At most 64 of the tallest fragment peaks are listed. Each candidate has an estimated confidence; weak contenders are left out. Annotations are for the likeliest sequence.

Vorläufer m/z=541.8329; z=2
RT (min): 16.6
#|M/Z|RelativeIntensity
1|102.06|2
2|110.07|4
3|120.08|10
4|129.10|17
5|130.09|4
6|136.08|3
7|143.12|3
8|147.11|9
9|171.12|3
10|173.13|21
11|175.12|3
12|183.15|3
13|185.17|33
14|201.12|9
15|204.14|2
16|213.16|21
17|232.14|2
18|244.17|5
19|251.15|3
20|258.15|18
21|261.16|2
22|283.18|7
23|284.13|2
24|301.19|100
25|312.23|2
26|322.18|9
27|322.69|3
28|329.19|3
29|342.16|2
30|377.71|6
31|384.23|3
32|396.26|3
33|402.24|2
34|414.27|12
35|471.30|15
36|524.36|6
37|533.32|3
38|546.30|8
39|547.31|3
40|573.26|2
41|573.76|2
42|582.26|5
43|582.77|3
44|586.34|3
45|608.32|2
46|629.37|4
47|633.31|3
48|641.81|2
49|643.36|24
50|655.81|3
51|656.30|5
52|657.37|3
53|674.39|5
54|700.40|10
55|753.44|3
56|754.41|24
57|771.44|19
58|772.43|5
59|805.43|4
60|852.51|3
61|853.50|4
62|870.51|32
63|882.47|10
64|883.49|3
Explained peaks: 147.11 y1; 244.17 y2; 402.24 y4; 629.37 y6; 700.40 y7; 771.44 y8; 870.51 y9; 213.16 b2; 312.23 b3; 129.10 y1-H2O; 130.09 y1-NH3; 384.23 y4-H2O; 754.41 y8-NH3; 377.71 y8-NH3++; 185.17 a2; 533.32 parent-NH3++
Peptide call: VIVAANIGTPK
Conf.: 98%
Alternatives: n/a
Molecular formula: C49H87N13O14; Precursor mass error: +1.6 ppm; Matched intensity: 35%; Backbone bonds with an ion: 7 of 10; Precursor neutral mass: 1081.651 Da

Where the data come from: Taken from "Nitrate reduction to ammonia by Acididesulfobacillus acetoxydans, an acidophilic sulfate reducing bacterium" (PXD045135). Species sampled: Acididesulfobacillus acetoxydans. Sample conditions: strain: DSM 29876; material: cells; medium: anoxic basal medium with glycerol and yeast extract; time: mid-exponential phase; treatment: nitrate as electron acceptor (20 mM nitrate). The digestion used trypsin. Acquisition details: instrument Orbitrap Exploris 480, fragmentation HCD.